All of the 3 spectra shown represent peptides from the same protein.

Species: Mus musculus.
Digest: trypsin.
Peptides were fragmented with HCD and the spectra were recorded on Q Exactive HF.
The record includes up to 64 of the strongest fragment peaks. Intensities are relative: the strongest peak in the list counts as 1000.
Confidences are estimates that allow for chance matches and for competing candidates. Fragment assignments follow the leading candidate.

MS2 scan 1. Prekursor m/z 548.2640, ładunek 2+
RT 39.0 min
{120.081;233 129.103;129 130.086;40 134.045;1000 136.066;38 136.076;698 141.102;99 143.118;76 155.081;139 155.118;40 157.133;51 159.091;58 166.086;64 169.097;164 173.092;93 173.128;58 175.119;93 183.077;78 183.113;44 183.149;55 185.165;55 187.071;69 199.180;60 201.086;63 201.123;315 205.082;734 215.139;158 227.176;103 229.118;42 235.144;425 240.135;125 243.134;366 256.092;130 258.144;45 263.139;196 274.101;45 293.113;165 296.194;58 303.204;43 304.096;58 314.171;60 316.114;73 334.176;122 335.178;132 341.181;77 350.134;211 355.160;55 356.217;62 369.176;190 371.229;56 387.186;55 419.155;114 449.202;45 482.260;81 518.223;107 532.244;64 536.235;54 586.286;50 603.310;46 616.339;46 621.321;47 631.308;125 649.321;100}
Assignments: {"y1 +D": 134.045, "y2 +A": 205.082, "b2 +VY": 263.139, "b4 +EG": 449.202, "b5 +S": 536.235, "b6 +I": 649.321, "y2-H2O": 187.071, "y3-H2O": 316.114, "b5-H2O": 518.223, "b6-H2O": 631.308, "a2": 235.144, "a6": 621.321, "int EA-CO": 173.092, "int SI-CO": 173.128, "int EA-H2O": 183.077, "int SI-H2O": 183.113, "int IL-CO": 199.180, "int EA": 201.086, "int SI": 201.123, "int LE-CO": 215.139, "int IL": 227.176, "int GSI-H2O": 240.135, "int LE": 243.134, "int EGS-H2O": 256.092, "int GSI": 258.144, "int EGS": 274.101, "int YE": 293.113, "int LEA": 314.171, "int YEG": 350.134, "int ILE": 356.217, "int GSIL": 371.229, "int EGSI": 387.186, "imm(Y)": 136.076}
Candidate: VYEGSILEAD, high, 99%

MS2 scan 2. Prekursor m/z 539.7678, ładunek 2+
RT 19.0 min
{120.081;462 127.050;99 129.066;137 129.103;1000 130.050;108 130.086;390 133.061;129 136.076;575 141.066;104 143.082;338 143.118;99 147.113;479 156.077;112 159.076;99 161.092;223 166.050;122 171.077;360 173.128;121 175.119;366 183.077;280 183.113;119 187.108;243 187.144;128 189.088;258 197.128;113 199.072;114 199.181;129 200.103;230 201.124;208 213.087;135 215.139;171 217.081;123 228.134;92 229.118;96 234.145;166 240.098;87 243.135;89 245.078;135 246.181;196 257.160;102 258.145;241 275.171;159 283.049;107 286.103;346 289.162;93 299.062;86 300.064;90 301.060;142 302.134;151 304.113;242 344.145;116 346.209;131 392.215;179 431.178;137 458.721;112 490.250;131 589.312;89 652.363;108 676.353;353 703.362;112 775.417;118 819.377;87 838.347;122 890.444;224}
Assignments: {"y1 +K": 147.113, "y2 +V": 246.181, "y4 +DE": 490.250, "y5 +V": 589.312, "y6 +S": 676.353, "y7 +V": 775.417, "y8 +D": 890.444, "b2 +ST": 189.088, "b3 +D": 304.113, "y1-H2O": 129.103, "y1-NH3": 130.086, "b2-H2O": 171.077, "b3-H2O": 286.103, "a2": 161.092, "int DVS": 302.134, "int VDE": 344.145, "int SVDE": 431.178}
Candidate: STDVSVDEVK, high, 99%

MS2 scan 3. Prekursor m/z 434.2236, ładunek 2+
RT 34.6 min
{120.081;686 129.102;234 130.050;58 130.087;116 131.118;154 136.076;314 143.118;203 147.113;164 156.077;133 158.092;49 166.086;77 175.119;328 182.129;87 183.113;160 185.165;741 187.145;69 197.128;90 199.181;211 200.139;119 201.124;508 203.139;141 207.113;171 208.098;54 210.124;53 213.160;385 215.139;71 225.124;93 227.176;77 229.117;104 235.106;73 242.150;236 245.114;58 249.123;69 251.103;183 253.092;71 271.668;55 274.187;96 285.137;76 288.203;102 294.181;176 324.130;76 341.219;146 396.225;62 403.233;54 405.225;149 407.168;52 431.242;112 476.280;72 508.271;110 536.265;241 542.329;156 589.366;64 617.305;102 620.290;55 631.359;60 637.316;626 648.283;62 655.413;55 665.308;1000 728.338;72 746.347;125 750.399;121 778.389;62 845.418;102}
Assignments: {"y2 +LA": 203.139, "b3 +RFT": 405.225, "b4 +M": 536.265, "b5 +E": 665.308, "b6 +L": 778.389, "b5-NH3": 648.283, "a4": 508.271, "a5": 637.316, "a6": 750.399, "imm(F)": 120.081}
Candidate: RFTMELA, fairly high, 85% or anything else, very low, 15%

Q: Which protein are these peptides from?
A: Glutamate dehydrogenase 1, mitochondrial (Glud1, P26443).

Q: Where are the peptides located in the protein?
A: STDVSVDEVK (153-162), RFTMELA (204-210), VYEGSILEAD (366-375).

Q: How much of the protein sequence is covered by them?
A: 27 of its 558 residues (5%).